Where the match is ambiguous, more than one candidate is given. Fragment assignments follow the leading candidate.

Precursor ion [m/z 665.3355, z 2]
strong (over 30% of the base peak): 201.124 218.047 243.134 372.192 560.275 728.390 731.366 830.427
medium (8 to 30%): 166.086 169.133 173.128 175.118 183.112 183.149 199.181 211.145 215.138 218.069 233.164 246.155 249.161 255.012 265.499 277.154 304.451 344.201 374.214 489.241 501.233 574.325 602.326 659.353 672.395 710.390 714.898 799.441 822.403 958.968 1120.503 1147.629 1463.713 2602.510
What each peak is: y1 at 175.118, y2 at 246.155, y3 at 374.214, y5 at 560.275
Best hit: EQAREREGQAR
Match probability: 65%
Lower-ranked matches: GREGLWAEGQAR (prob. 5%)
The fragments do not clearly separate these candidates.
Observed mass: 1328.656 Da

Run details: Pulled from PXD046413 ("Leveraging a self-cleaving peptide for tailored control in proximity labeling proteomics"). Organism(s): Homo sapiens. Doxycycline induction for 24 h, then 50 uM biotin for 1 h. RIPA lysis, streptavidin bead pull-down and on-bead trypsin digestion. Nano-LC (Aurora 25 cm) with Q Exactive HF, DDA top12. Experimental condition: material: cells; extract: streptavidin pull-down of biotinylated proteins. Protein digestion was performed with trypsin. Acquisition was done on Q Exactive HF. The software merged each recognised isotope cluster into one peak at charge 1.